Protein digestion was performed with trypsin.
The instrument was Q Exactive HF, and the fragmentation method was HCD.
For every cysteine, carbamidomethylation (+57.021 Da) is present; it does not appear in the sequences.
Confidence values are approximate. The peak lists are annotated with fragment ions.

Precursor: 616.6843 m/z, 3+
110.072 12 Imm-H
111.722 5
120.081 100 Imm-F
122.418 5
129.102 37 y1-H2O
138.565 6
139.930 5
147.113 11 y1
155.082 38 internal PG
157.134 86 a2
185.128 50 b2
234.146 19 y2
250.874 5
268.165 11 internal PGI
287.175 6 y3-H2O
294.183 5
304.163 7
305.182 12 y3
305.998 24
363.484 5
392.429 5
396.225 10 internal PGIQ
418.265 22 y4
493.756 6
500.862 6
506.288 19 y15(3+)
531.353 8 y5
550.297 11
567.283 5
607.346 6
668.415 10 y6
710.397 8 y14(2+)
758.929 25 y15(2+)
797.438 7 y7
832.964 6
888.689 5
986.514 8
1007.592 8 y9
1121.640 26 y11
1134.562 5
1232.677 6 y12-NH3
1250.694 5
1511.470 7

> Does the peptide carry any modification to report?
Nope.

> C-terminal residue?
K, that is, lysine.

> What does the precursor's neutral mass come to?
Subtract 1.00728 from the m/z and multiply the result by 3: 1847.031 Da.

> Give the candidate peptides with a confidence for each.
AIFPGIQGGPLEHIIASK [very high, 99%]